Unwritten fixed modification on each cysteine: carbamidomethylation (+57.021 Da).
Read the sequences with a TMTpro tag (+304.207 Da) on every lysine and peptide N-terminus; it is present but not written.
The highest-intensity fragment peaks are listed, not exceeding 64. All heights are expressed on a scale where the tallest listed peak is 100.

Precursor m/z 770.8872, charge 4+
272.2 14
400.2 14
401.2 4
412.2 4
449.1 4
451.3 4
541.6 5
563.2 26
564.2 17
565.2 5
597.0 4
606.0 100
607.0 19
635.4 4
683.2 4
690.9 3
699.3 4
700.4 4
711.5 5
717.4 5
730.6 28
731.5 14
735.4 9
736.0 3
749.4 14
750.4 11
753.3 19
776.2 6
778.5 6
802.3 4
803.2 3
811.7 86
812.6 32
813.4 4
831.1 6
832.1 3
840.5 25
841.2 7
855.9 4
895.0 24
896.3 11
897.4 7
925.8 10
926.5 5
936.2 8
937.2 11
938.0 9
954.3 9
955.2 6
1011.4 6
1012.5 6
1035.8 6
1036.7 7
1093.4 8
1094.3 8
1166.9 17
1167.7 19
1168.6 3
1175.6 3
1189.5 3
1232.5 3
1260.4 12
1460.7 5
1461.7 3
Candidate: GTWEKPGGEAPMGYDFWYQPR - near certain, 99%
Elemental formula: C131[13C]14H204N30[15N]4O38S
Monoisotopic mass: 3079.5148 Da
Precursor error: +1.6 ppm
Explained intensity: 48%
Protein match: Methanethiol oxidase (Selenbp1, Q8VIF7)
Species: Rattus norvegicus
Measured neutral mass: 3079.520 Da
Residues whose order the peaks leave open: G1-E4, P6-G8, E9-A10, P11-M12, P20-R21
Peak assignments:
272.2: y(2)
400.2: y(3)
563.2: y(4)
749.4: y(5)
896.3: y(6)
1011.4: y(7)
730.6: y(11)^2+
778.5: b(4)
606.0: b(5)^2+
711.5: b(8)^2+
925.8: b(12)^2+
954.3: b(13)^2+
1166.9: b(16)^2+
811.7: b(10)^2+ or y(18)^3+
401.2: y(3) M+1
897.4: y(6) M+1

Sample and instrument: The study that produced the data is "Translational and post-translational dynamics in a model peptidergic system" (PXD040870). The sample is from Rattus norvegicus. Tissue lysed, trypsin digested, TMTpro 16-plex labelled and pooled; high pH reversed-phase fractionation (20 fractions) or TiO2/FeNTA phosphopeptide enrichment; nano-LC Orbitrap Fusion Lumos, SPS-MS3. Conditions of this sample: strain: Sprague Dawley; material: supraoptic nucleus (neuronal cell bodies); group: treatments mixed within TMT plex: control and 48 h water deprivation; fraction: 13. Proteolysis was carried out with trypsin. Fragmentation: CID; instrument: Orbitrap Fusion Lumos. Expect fragment mass errors of up to 0.5 m/z.